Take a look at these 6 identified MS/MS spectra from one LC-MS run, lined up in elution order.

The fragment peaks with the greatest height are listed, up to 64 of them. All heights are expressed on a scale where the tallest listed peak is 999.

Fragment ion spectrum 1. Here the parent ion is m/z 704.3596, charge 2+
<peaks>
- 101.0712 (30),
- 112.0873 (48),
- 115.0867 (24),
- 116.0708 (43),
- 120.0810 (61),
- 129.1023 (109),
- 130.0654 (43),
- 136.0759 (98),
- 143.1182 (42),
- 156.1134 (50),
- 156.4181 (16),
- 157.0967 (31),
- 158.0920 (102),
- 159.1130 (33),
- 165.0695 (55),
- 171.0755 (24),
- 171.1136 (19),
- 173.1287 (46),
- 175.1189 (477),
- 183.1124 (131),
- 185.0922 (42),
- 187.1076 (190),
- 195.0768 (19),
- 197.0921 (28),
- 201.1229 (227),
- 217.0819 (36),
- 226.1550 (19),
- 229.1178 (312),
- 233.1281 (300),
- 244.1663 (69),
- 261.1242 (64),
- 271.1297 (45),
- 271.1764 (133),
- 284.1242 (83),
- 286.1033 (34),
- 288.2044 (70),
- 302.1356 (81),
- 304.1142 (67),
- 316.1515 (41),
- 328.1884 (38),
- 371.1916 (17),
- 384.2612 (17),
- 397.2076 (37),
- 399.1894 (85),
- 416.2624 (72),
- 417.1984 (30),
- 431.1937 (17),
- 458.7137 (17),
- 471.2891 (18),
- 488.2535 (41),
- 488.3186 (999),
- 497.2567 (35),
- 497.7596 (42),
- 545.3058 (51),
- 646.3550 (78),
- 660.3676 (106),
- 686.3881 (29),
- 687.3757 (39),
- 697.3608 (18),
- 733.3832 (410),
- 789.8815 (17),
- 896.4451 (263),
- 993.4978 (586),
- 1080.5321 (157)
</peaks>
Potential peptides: {"LDVSPYSTEQLR": 0.99}
Peak assignments:
175.1189	y1
288.2044	y2
416.2624	y3
545.3058	y4
646.3550	y5
733.3832	y6
896.4451	y7
993.4978	y8
497.2567	y8^2
1080.5321	y9
229.1178	b2
328.1884	b3
158.0920	y1-NH3
271.1764	y2-NH3
488.2535	y8-H2O^2
397.2076	b4-H2O
201.1229	a2
157.0967	internal SP-CO
159.1130	internal VS-CO
185.0922	internal SP
187.1076	internal VS
233.1281	internal PY-CO
261.1242	internal PY
284.1242	internal DVS-H2O
302.1356	internal DVS
371.1916	internal EQL
399.1894	internal DVSP
101.0712	immonium Q
112.0873	immonium R-NH3
136.0759	immonium Y
497.7596	y8^2 isotope

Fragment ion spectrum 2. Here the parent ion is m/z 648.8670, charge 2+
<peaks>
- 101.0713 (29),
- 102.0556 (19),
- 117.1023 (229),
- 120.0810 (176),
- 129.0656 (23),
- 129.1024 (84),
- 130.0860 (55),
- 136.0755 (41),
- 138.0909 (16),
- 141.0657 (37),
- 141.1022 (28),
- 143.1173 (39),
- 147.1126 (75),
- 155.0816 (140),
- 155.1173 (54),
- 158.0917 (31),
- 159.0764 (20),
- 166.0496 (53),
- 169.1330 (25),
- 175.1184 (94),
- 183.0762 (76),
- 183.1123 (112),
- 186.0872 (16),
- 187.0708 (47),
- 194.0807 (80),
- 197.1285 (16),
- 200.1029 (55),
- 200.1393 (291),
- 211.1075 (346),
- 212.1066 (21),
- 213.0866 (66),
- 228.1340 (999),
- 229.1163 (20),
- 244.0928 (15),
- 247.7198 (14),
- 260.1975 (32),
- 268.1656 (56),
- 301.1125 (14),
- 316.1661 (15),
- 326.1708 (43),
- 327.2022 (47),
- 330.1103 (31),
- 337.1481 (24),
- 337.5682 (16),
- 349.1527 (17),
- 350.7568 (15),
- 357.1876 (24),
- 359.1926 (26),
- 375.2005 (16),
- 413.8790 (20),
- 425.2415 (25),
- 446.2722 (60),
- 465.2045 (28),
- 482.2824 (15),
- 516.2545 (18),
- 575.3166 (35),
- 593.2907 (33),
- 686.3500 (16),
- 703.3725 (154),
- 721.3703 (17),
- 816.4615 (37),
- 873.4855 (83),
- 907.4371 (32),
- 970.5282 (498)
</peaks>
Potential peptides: {"VQVPGIQEASIR": 0.99}
Peak assignments:
175.1184	y1
446.2722	y4
575.3166	y5
703.3725	y6
816.4615	y7
873.4855	y8
970.5282	y9
228.1340	b2
327.2022	b3
158.0917	y1-NH3
686.3500	y6-NH3
211.1075	b2-NH3
200.1393	a2
141.0657	internal AS-H2O
155.0816	internal PG
159.0764	internal AS
169.1330	internal VP-CO
197.1285	internal VP
268.1656	internal PGI
101.0713	immonium Q
102.0556	immonium E

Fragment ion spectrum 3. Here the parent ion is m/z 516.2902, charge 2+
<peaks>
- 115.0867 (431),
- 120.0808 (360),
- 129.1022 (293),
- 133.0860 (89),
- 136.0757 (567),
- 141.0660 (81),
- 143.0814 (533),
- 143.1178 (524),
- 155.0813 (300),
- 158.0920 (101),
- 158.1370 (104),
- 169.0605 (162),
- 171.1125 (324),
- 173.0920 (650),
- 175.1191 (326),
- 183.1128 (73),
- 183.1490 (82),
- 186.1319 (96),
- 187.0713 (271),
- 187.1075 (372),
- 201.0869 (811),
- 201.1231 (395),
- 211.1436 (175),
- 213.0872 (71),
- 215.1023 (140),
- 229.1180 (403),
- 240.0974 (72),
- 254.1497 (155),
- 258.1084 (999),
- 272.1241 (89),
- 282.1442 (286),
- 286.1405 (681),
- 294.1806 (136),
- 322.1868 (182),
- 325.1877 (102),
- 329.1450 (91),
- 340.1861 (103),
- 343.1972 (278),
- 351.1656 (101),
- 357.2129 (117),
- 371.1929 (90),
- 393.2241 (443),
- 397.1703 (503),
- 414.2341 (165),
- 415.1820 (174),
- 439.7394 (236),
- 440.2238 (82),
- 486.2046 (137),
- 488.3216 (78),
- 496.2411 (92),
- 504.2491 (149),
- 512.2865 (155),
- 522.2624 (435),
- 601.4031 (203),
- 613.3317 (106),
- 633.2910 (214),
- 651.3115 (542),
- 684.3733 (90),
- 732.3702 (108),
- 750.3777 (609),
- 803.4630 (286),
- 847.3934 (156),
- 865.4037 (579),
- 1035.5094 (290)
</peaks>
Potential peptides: {"VESDLLSLR": 0.90}
Peak assignments:
175.1191	y1
488.3216	y4
601.4031	y5
803.4630	y7
229.1180	b2
158.0920	y1-NH3
201.1231	a2

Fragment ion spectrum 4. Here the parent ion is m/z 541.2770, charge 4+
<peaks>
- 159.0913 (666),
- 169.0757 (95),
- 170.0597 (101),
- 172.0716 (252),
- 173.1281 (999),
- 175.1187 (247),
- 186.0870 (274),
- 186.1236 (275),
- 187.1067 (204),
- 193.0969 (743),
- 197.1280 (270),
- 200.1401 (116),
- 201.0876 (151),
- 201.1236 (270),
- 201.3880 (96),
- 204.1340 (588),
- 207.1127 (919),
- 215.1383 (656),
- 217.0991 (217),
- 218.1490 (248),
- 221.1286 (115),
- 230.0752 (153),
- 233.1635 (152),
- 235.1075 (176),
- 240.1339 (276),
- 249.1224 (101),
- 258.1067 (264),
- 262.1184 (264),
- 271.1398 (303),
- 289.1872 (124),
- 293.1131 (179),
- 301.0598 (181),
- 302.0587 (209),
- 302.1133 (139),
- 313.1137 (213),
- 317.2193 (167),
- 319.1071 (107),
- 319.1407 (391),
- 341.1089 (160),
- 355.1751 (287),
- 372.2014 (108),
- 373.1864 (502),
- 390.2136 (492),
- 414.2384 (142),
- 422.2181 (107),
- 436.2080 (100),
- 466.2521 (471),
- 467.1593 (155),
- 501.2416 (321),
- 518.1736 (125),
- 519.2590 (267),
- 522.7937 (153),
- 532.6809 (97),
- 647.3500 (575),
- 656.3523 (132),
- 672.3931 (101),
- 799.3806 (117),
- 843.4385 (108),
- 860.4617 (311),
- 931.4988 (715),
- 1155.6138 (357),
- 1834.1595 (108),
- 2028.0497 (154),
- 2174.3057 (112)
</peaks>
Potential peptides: {"FNGVLTDNGAEIANVKEWGK": 0.90}
Peak assignments:
204.1340	y2
390.2136	y3
519.2590	y4
647.3500	y5
860.4617	y7
931.4988	y8
466.2521	y8^2
522.7937	y9^2
262.1184	b2
319.1407	b3
186.1236	y2-H2O
187.1067	y2-NH3
372.2014	y3-H2O
373.1864	y3-NH3
501.2416	y4-H2O
843.4385	y7-NH3
422.2181	y7-NH3^2
1155.6138	y10-H2O
302.1133	b3-NH3
258.1067	internal GAE
271.1398	internal NGV
159.0913	immonium W

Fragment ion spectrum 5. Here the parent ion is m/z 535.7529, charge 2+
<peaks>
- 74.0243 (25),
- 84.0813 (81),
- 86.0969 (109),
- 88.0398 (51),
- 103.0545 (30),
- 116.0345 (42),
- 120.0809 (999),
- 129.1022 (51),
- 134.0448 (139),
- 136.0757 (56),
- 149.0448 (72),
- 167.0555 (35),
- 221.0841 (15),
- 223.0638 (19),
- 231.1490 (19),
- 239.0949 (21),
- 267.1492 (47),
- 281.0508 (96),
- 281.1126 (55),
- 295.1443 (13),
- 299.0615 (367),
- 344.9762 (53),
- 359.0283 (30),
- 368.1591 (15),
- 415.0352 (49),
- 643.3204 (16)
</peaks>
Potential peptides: {"KFFGYFFD": 0.90}
Peak assignments:
134.0448	y1
281.1126	y2
643.3204	b5
116.0345	y1-H2O
267.1492	internal FF-CO
295.1443	internal FF
368.1591	internal FGY
84.0813	immonium K-NH3
88.0398	immonium D
120.0809	immonium F
136.0757	immonium Y

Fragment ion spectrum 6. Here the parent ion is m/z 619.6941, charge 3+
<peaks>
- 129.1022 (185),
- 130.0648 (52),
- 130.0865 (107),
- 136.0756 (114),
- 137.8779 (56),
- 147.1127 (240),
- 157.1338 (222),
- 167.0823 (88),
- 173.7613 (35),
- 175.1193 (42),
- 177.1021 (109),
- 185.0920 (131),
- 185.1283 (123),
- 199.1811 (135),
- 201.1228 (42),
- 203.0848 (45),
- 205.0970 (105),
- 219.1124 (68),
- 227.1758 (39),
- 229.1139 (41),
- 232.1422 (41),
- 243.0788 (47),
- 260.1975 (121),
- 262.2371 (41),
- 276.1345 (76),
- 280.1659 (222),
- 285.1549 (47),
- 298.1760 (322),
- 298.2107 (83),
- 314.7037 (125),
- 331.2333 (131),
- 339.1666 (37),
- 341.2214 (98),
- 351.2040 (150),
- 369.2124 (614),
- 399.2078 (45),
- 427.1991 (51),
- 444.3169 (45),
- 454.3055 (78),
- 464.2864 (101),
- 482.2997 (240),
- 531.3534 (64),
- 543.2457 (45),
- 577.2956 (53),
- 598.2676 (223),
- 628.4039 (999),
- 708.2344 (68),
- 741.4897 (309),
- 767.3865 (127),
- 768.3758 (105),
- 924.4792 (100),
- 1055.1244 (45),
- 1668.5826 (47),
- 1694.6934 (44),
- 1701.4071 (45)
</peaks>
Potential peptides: {"QMALNGLGFAILPSIAIK": 0.90}
Peak assignments:
147.1127	y1
260.1975	y2
331.2333	y3
444.3169	y4
531.3534	y5
628.4039	y6
314.7037	y6^2
741.4897	y7
129.1022	y1-H2O
130.0865	y1-NH3
454.3055	y9-H2O^2
243.0788	b2-NH3
427.1991	b4-NH3
598.2676	b6-NH3
767.3865	b8-H2O
768.3758	b8-NH3
276.1345	internal GFA
280.1659	internal LPS-H2O
285.1549	internal LNG
298.1760	internal LPS
298.2107	internal AIL
369.2124	internal PSIA
482.2997	internal PSIAI

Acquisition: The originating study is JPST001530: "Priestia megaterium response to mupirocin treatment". The origin of the sample is Priestia megaterium NBRC 15308 = ATCC 14581. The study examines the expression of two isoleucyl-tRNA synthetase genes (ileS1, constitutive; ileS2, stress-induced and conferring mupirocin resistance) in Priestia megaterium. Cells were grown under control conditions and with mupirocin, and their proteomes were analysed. The sample: strain: NBRC 15308 (ATCC 14581). Enzyme: trypsin. Source instrument: Q Exactive.